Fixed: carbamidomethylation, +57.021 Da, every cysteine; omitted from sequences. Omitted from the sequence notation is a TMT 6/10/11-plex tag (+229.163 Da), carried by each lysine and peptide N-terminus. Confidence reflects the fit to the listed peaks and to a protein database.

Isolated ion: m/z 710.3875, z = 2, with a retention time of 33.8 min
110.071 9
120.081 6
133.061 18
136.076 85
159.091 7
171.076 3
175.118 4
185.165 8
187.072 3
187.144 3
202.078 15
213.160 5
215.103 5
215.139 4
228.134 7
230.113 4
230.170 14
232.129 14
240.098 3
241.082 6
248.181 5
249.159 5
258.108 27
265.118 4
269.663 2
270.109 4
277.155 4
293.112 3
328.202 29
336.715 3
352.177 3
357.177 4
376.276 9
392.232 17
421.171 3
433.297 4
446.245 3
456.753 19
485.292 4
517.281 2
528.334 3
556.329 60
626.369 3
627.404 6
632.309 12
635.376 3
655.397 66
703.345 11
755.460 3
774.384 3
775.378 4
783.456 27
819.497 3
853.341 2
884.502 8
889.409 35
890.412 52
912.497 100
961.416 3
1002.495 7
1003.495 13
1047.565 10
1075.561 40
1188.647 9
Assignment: GPTAVQEYLVN (99%)
Molecular formula: C61[13C]4H103N14[15N]O20
Calculated mass: 1418.7608 Da
Error: -0.3 ppm
Intensity explained: 64%
Measured neutral mass: 1418.760 Da
Residues whose order the peaks leave open: G1-T3
Fragment annotation:
110.071 9 unknown
120.081 6 unknown
133.061 18 y1
136.076 85 imm(Y)
159.091 7 unknown
171.076 3 unknown
175.118 4 unknown
185.165 8 int. LV-CO
187.072 3 unknown
187.144 3 unknown
202.078 15 unknown
213.160 5 int. LV
215.103 5 y2-NH3
215.139 4 unknown
228.134 7 int. VQ
230.113 4 int. QE-CO
230.170 14 intact tag
232.129 14 y2
240.098 3 int. QE-H2O
241.082 6 unknown
248.181 5 unknown
249.159 5 int. YL-CO
258.108 27 int. QE
265.118 4 int. EY-CO
269.663 2 unknown
270.109 4 unknown
277.155 4 int. YL
293.112 3 int. EY
328.202 29 unknown
336.715 3 unknown
352.177 3 unknown
357.177 4 int. VQE
376.276 9 unknown
392.232 17 unknown
421.171 3 int. QEY
433.297 4 unknown
446.245 3 unknown
456.753 19 unknown
485.292 4 b3
517.281 2 unknown
528.334 3 a4
556.329 60 b4
626.369 3 unknown
627.404 6 a5
632.309 12 unknown
635.376 3 unknown
655.397 66 b5
703.345 11 unknown
755.460 3 a6
774.384 3 unknown
775.378 4 unknown
783.456 27 b6
819.497 3 unknown
853.341 2 unknown
884.502 8 a7
889.409 35 unknown
890.412 52 unknown
912.497 100 b7
961.416 3 unknown
1002.495 7 unknown
1003.495 13 unknown
1047.565 10 a8
1075.561 40 b8
1188.647 9 b9

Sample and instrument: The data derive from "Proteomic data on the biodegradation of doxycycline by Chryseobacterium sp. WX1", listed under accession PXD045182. The biological source of the sample is Chryseobacterium sp. P567. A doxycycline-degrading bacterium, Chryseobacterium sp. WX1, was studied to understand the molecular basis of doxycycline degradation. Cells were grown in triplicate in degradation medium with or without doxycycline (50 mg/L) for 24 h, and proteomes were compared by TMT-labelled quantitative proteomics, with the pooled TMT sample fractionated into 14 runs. The sample: strain: WX1; material: cells; time: 24 h; medium: doxycycline degradation medium. The protease used was trypsin. Instrument: Orbitrap Exploris 480, HCD.